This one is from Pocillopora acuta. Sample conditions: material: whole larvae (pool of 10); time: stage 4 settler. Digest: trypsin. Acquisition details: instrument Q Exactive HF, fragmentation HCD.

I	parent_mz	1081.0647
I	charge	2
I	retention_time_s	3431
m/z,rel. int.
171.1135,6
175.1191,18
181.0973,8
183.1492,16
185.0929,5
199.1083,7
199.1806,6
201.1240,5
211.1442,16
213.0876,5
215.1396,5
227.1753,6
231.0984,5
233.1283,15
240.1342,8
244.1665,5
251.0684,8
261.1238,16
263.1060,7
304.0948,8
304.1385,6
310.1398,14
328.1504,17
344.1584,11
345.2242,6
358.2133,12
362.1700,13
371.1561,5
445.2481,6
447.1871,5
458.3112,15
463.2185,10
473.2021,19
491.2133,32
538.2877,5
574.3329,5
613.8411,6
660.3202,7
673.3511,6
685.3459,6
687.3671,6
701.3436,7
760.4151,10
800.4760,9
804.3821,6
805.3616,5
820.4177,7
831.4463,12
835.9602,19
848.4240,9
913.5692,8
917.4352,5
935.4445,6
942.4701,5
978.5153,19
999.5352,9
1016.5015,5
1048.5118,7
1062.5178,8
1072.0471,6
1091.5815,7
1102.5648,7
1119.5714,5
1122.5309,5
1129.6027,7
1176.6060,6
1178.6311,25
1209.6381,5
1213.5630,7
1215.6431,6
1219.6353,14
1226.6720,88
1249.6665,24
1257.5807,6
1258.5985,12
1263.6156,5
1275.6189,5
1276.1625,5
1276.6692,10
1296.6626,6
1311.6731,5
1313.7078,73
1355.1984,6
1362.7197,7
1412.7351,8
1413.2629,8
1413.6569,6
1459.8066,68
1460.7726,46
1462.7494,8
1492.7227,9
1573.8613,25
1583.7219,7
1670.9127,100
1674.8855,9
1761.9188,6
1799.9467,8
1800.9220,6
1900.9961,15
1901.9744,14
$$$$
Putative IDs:
#1 YPTEPLFSPSEILNDLVAR, 0.99
Modifications: none
Chemical formula: C99H153N23O31
Theoretical neutral mass: 2160.1103 Da
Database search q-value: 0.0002
Precursor neutral mass: 2160.115 Da
Peak labels: internal VA 171.11; y1 175.12; internal PT-H2O 181.10; internal PL-CO 183.15; internal SP 185.09; internal PT 199.11; internal IL-CO 199.18; internal PL 211.14; internal TE-H2O 213.09; internal IL 227.18; internal TE 231.10; a2 233.13; b2 261.12; internal PTE-H2O 310.14; internal PTE 328.15; b3-H2O 344.16; y3 345.22; internal PLF 358.21; b3 362.17; internal PLFS 445.25; y4 458.31; a4 463.22; b4-H2O 473.20; b4 491.21; internal PTEPL 538.29; y11²⁺ 613.84; a6 673.35; b6 701.34; y15²⁺ 835.96; b7 848.42; b8-H2O 917.44; b8 935.44; y18²⁺ 999.54; parent-H2O²⁺ 1072.05; y11-NH3 1209.64; y11 1226.67; y12-NH3 1296.66; y12 1313.71; y13 1460.77; y14 1573.86; y15 1670.91; y16 1799.95; y17 1901.00
Further peaks fit a co-eluting peptide: GNETSTNPIASIFAWTQGLR, 2+, precursor 1082.04. Ions: y5 574.33; y6 760.42; y7 831.45; y8 978.52; y10 1178.63; y11 1249.67; y13 1459.81; y15 1674.89; y16 1761.92